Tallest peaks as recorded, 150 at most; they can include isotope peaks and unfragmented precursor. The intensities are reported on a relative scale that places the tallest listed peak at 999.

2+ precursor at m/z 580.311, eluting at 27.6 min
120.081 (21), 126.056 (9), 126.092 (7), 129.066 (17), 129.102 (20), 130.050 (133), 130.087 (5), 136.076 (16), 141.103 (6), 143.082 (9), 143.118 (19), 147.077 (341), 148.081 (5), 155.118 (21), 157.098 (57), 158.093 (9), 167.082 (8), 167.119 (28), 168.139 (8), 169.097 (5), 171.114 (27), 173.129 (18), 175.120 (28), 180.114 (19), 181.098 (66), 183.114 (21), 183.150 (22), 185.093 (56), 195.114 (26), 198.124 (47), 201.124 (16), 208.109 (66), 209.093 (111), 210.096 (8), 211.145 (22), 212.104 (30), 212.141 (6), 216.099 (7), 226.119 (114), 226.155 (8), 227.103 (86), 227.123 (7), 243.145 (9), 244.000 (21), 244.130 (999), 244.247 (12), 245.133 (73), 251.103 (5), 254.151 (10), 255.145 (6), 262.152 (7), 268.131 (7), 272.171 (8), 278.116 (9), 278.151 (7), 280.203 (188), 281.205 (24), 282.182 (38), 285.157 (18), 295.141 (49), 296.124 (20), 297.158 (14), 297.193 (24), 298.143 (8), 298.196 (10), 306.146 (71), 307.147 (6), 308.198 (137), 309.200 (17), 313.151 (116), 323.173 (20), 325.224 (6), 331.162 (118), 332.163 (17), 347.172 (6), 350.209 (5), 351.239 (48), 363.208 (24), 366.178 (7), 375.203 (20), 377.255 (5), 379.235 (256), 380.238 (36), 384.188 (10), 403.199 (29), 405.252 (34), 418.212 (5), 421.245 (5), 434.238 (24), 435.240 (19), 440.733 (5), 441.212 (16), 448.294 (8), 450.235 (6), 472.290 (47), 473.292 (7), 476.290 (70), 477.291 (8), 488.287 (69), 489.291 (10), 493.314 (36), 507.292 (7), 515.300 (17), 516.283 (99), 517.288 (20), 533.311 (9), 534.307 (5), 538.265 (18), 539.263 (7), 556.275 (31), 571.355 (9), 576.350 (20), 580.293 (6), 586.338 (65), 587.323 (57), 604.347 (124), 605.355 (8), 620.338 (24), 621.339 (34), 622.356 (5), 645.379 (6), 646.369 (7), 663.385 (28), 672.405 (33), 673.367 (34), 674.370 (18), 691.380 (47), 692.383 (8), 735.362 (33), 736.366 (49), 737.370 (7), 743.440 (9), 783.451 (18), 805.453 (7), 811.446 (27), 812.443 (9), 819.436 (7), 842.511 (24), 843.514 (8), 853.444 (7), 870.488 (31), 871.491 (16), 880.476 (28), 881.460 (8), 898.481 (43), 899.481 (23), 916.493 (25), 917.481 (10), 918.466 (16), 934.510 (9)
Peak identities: 129.066 -> y1-H2O+, 130.050 -> y1-NH3+, 141.103 -> int(AP-CO), 147.077 -> y1+, 148.081 -> y1+ 13C, 157.098 -> int(SP-CO), 167.082 -> int(SP-H2O), 167.119 -> int(PP-CO), 169.097 -> int(AP), 183.150 -> int(PL-CO), 185.093 -> int(SP), 195.114 -> int(PP), 198.124 -> a2+, 208.109 -> b2-H2O+, 209.093 -> b2-NH3+, 210.096 -> b2-NH3+ 13C, 211.145 -> int(PL), 216.099 -> int(QS), 226.119 -> b2+, 227.103 -> y2-NH3+, 227.123 -> b2+ 13C, 244.130 -> y2+, 245.133 -> y2+ 13C, 282.182 -> int(PLA), 297.158 -> int(APQ), 306.146 -> b3-NH3+, 307.147 -> b3-NH3+ 13C, 308.198 -> int(PPL), 309.200 -> int(PPL) 13C, 313.151 -> y3-H2O+, 323.173 -> b3+, 331.162 -> y3+, 332.163 -> y3+ 13C, 379.235 -> int(PPLA), 380.238 -> int(PPLA) 13C, 384.188 -> int(APQS), 403.199 -> b4-NH3+, 405.252 -> int(PPPL), 441.212 -> y4-H2O+, 476.290 -> int(PPPLA), 477.291 -> int(PPPLA) 13C, 507.292 -> int(PLAPQ), 515.300 -> b5-H2O+, 516.283 -> b5-NH3+, 517.288 -> b5-NH3+ 13C, 533.311 -> b5+, 538.265 -> y5-H2O+, 539.263 -> y5-H2O+ 13C, 556.275 -> y5+, 576.350 -> a6+, 586.338 -> b6-H2O+, 587.323 -> b6-NH3+, 604.347 -> b6+, 605.355 -> b6+ 13C, 811.446 -> b8-H2O+, 812.443 -> b8-H2O+ 13C, 819.436 -> y8-H2O+, 898.481 -> b9-H2O+, 899.481 -> b9-H2O+ 13C, 916.493 -> b9+, 917.481 -> y9-NH3+, 934.510 -> y9+
Sequences that fit:
1) QPPPLAPQSPQ [0.99]
Modifications: none; Calculated mass: 1158.6033 Da; Explained intensity: 69%; Protein: Transcriptional coactivator YAP1 (YAP1, P46937); Position in protein: 281-291; Precursor neutral mass: 1158.607 Da

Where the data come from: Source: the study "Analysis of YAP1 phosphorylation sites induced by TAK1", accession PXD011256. Origin (species): Homo sapiens. Recorded for this sample: strain: HEK293T; material: cells; genotype: Flag-YAP with HA-TAK1 kinase-dead overexpression; extract: anti-Flag immunoprecipitate (YAP). Proteins were digested with trypsin. The instrument was LTQ Orbitrap Elite, and the fragmentation method was HCD.